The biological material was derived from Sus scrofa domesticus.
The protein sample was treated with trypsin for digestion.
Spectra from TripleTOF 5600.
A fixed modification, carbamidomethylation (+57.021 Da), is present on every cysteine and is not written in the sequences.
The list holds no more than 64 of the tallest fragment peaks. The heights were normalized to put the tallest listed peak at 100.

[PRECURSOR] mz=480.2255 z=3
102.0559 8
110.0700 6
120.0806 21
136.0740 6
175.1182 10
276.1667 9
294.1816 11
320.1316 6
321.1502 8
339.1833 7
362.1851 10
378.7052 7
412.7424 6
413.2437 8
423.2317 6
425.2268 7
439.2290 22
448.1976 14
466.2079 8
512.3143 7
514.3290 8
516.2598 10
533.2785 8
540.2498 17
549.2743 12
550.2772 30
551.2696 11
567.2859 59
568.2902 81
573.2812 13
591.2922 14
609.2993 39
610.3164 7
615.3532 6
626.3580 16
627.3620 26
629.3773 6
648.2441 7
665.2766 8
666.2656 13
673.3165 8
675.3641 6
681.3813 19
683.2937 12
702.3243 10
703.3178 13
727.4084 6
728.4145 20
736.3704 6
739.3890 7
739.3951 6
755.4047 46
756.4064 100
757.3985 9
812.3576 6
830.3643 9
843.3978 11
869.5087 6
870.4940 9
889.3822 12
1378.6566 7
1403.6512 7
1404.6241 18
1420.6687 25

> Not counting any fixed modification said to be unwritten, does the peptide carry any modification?
No, nothing to report.

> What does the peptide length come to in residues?
12 residues in total.

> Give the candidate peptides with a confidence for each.
QAHQMSFEGFTR (prob. 90%)

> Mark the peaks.
immonium E 102.0559 | immonium H 110.0700 | immonium F 120.0806 | y1 175.1182 | y2 276.1667 | b3-NH3 320.1316 | y3 423.2317 | b4-NH3 448.1976 | y5-H2O 591.2922 | y5 609.2993 | b6-H2O 665.2766 | b6-NH3 666.2656 | b6 683.2937 | b7-H2O 812.3576 | b7 830.3643 | y7 843.3978

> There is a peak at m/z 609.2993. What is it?
For m/z 609.2993, the assignment is y5: the last 5 residues (EGFTR), charge 1+.

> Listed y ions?
y1, y2, y3, y5 and y7.